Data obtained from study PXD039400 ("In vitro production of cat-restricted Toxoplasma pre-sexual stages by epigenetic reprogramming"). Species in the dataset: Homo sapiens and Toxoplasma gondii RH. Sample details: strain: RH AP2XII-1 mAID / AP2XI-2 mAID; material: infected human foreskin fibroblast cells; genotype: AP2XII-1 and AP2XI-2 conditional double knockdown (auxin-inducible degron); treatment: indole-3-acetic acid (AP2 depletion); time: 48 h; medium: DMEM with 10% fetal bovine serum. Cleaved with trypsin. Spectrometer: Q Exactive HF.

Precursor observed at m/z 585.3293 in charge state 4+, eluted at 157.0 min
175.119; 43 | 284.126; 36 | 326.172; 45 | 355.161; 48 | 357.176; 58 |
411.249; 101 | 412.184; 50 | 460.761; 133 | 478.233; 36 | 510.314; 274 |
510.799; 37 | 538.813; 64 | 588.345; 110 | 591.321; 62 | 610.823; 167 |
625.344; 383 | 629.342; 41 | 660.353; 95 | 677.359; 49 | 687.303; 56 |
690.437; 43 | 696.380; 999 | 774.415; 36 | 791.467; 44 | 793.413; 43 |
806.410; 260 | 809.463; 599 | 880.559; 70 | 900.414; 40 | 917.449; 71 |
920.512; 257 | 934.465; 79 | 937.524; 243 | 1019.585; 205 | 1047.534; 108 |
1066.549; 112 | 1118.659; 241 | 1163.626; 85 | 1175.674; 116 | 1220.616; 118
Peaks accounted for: 696.380 y6+, 809.463 y7+, 625.344 y5+, 510.314 y4+, 920.512 b8+, 937.524 y8+, 1118.659 b10+, 1019.585 b9+, 610.823 y11++, 460.761 b8++, 1220.616 y11+, 1175.674 b11+, 1066.549 y9+, 588.345 b11++, 411.249 y3+, 660.353 y12++, 1163.626 y10+, 412.184 internal GPEQ, 355.161 internal PEQ, 791.467 b7+, 690.437 b6+, 175.119 y1+, 284.126 internal GPE, 774.415 y14++
Candidate: THKPLLTEVVGPEQIADVVHR - 99%
Mass error: +3.3 ppm
From protein: Heat shock protein, putative (BN1205_076550, A0A0F7V187)
Protein's organism: Toxoplasma gondii
Neutral mass: 2337.288 Da
Residues whose order the peaks leave open: T1-L6, V19-H20